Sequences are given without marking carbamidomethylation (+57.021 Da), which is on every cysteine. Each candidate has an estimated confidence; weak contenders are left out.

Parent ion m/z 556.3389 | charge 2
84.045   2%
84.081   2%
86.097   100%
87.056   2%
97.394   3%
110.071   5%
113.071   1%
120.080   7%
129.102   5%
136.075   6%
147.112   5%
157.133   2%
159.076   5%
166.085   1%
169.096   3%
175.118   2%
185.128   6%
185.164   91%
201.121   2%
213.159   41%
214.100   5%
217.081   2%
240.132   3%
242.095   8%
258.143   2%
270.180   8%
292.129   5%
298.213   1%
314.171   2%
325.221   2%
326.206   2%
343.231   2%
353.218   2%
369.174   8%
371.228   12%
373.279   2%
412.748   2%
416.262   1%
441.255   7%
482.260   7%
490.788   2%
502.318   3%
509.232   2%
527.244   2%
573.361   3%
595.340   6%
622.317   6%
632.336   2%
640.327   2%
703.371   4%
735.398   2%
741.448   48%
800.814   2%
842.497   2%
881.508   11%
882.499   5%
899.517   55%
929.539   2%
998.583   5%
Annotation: {"y1": 147.112, "y3": 373.279, "y4": 502.318, "y5": 573.361, "y7": 741.448, "y8": 842.497, "y9": 899.517, "y10": 998.583, "b2": 213.159, "b3": 270.180, "b4": 371.228, "y1-H2O": 129.102, "y8-H2O++": 412.748, "y9-H2O": 881.508, "y9-H2O++": 441.255, "y10-H2O++": 490.788, "b4-H2O": 353.218, "a2": 185.164, "a4": 343.231, "internal-GT": 159.076, "internal-PA": 169.096, "internal-PAA": 240.132, "internal-VGT": 258.143, "internal-AEL": 314.171, "internal-PAAE": 369.174, "internal-PAAEL": 482.260, "internal-PAAELL": 595.340, "Imm-E-H2O": 84.045, "Imm-K-NH3": 84.081, "Imm-L/I": 86.097}
Sequences that fit:
1) IVGTPAAELLK, 99%
Elemental formula: C51H90N12O15
Monoisotopic mass: 1110.6649 Da
Matched intensity: 83%
Bonds covered: 8 of 10
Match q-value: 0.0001
From protein: C-1-tetrahydrofolate synthase, cytoplasmic (NEZAVI_LOCUS4394, A0A9P0EES2)
Neutral mass: 1110.663 Da
Order not fixed by the main ion series: P5-A6

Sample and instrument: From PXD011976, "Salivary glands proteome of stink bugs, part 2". This sample is of Nezara viridula origin. Sample conditions: material: salivary glands; sex and stage: mature female; extract: soluble protein extract, trypsin digest. Protein digestion was performed with trypsin. The mass spectrometer was Q Exactive Plus.